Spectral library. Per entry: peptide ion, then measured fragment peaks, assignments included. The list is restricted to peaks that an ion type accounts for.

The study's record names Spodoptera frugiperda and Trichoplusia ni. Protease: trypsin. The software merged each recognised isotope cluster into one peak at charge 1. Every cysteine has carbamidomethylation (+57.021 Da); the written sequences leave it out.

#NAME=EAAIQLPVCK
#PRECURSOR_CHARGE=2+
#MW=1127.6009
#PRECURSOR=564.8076
m/z (Th), Intensity (%), Annotation
130.086, 2, y_1-NH3
147.113, 5, y_1
157.134, 9, int AI-CO
169.133, 1, int PV-CO
173.092, 13, a_2
183.077, 6, b_2-H2O
185.128, 4, int AI
197.128, 3, int PV
201.088, 17, b_2
214.155, 3, int IQ-CO
242.150, 10, int IQ
254.114, 7, b_3-H2O
272.124, 24, b_3
289.132, 2, y_2-H2O
290.115, 1, y_2-NH3
307.144, 32, y_2
313.187, 6, int AIQ
339.203, 18, int QLP
357.159, 8, int PVC
357.213, 4, a_4
367.198, 12, b_4-H2O
384.224, 3, int AAIQ
385.209, 4, b_4
406.212, 4, y_3
429.251, 1, y_7²⁺
470.243, 1, int LPVC
485.256, 4, y_4-H2O
495.256, 3, b_5-H2O
503.265, 100, y_4
513.265, 3, b_5
608.342, 1, b_6-H2O
616.349, 41, y_5
727.384, 30, y_6-NH3
744.408, 37, y_6
857.493, 19, y_7
928.529, 17, y_8
Conf.: 0.99

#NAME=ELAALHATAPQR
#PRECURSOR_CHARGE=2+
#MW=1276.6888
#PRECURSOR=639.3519
m/z (Th), Intensity (%), Annotation
175.119, 6, y_1
209.104, 3, int HA
215.139, 11, a_2
225.123, 2, b_2-H2O
243.134, 9, b_2
251.151, 2, int LH
256.165, 2, int LAA
296.162, 10, b_3-H2O
314.171, 15, b_3
322.187, 2, int ALH
357.213, 2, a_4
367.197, 6, b_4-H2O
381.704, 2, y_7-H2O²⁺
383.203, 5, y_3-NH3
385.208, 14, b_4
393.226, 2, int AALH
400.231, 10, y_3
470.298, 2, a_5
471.265, 8, y_4
498.292, 3, b_5
572.316, 26, y_5
574.836, 3, y_11²⁺
607.354, 4, a_6
617.337, 3, b_6-H2O
635.349, 8, b_6
643.353, 54, y_6
688.378, 2, b_7-H2O
706.395, 4, b_7
763.389, 3, y_7-NH3
780.412, 100, y_7
789.423, 2, b_8-H2O
807.436, 2, b_8
860.461, 3, b_9-H2O
878.474, 2, b_9
893.496, 32, y_8
964.533, 23, y_9
1035.571, 32, y_10
Conf.: 0.99

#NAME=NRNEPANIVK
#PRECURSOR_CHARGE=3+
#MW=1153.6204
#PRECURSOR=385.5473
m/z (Th), Intensity (%), Annotation
129.102, 27, y_1-H2O
130.086, 25, y_1-NH3
147.113, 44, y_1
246.182, 40, y_2
254.126, 26, b_2-NH3
257.623, 9, b_4²⁺
271.151, 30, b_2
283.142, 44, int PAN
299.171, 8, int ANI
357.203, 7, a_3
396.224, 20, int PANI
400.194, 9, int RNE
473.310, 23, y_4
486.242, 43, a_4
497.216, 17, b_4-NH3
514.236, 100, b_4
544.349, 23, y_5
641.404, 24, y_6
796.372, 6, b_7
Conf.: 0.99

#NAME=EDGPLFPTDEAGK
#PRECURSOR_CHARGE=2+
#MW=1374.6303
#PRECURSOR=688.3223
m/z (Th), Intensity (%), Annotation
120.081, 2, immonium F
127.086, 2, int GP-CO
129.066, 1, int AG
129.102, 2, y_1-H2O
147.112, 2, y_1
155.082, 7, int GP
183.149, 5, int PL-CO
204.134, 4, y_2
211.144, 5, int PL
217.082, 2, a_2
227.066, 3, b_2-H2O
268.165, 4, int GPL
270.108, 4, int DGP
275.172, 6, y_3
314.136, 2, int PTD
316.114, 1, int DEA
381.141, 11, b_4-H2O
386.206, 1, y_4-H2O
404.213, 6, y_4
443.179, 5, int PTDE
494.226, 5, b_5-H2O
514.212, 7, int PTDEA
519.244, 4, y_5
537.776, 2, y_10²⁺
620.291, 6, y_6
699.333, 4, y_7-H2O
717.342, 100, y_7
846.404, 2, y_8-H2O
864.412, 40, y_8
977.498, 5, y_9
1074.553, 2, y_10
1131.580, 2, y_11
Conf.: 0.99

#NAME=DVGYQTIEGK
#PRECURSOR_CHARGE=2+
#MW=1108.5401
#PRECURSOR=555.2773
m/z (Th), Intensity (%), Annotation
129.102, 2, y_1-H2O
136.076, 8, immonium Y
147.113, 1, y_1
186.124, 2, y_2-H2O
187.108, 100, a_2
193.098, 10, int GY-CO
204.135, 11, y_2
212.104, 2, int QT-H2O
215.103, 20, b_2
215.140, 1, int TI
221.093, 3, int GY
230.113, 2, int QT
272.124, 11, b_3
292.130, 2, int YQ
315.167, 7, y_3-H2O
329.183, 2, y_6-H2O²⁺
333.177, 12, y_3
349.152, 4, int GYQ
446.262, 9, y_4
450.198, 7, int GYQT
547.310, 20, y_5
658.346, 14, y_6-NH3
675.368, 18, y_6
838.431, 12, y_7
877.438, 5, y_8-H2O
895.453, 96, y_8
Conf.: 0.99

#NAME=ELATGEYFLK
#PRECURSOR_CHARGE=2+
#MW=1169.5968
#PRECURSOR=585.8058
m/z (Th), Intensity (%), Annotation
120.081, 6, immonium F
129.102, 24, y_1-H2O
130.087, 4, y_1-NH3
136.075, 7, immonium Y
145.097, 4, int AT-CO
147.112, 16, y_1
157.133, 5, int LA-CO
159.078, 5, int TG
173.092, 7, int AT
185.128, 6, int LA
215.139, 73, a_2
225.124, 9, b_2-H2O
243.134, 23, b_2
260.196, 10, y_2
296.160, 6, b_3-H2O
350.136, 10, int GEY
397.205, 6, b_4-H2O
407.267, 9, y_3
570.328, 26, y_4
699.365, 5, y_5
756.396, 87, y_6
857.443, 74, y_7
910.464, 8, y_8-H2O
928.477, 100, y_8
Conf.: 0.99